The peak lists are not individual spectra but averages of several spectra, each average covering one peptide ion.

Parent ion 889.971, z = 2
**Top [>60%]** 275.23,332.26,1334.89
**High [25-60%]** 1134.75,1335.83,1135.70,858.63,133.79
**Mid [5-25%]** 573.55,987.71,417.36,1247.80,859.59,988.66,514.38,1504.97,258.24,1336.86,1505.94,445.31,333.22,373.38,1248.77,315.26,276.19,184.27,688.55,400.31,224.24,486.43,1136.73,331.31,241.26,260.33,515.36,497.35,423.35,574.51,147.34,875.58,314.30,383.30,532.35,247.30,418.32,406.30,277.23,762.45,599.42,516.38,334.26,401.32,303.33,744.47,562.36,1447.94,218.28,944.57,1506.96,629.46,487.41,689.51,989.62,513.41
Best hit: NC[+57.0215]GISIFEGLDSLLLK, probability 99%
Elemental formula: C79H131N19O25S
Calculated mass: 1777.9284 Da
Explained intensity: 72%
Stretches of unproven order: N1-C2, G9-L10
Marked peaks:
mz,ion
147.34,y1
247.30,a2
258.24,b2-NH3
260.33,y2
275.23,b2
314.30,b3-H2O
315.26,b3-NH3
332.26,b3
373.38,y3
417.36,a4
445.31,b4
486.43,y4
514.38,b5-H2O
532.35,b5
573.55,y5
574.51,y5 iso1
688.55,y6
689.51,y6 iso1
858.63,y8
859.59,y8 iso1
987.71,y9
988.66,y9 iso1
1134.75,y10
1135.70,y10 iso1
1247.80,y11
1248.77,y11 iso1
1334.89,y12
1335.83,y12 iso1
1447.94,y13
1504.97,y14
1505.94,y14 iso1

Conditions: Sample: Zea mays. The technique used to fragment the peptides was HCD. MS2 resolution: low (0.5 m/z tolerance).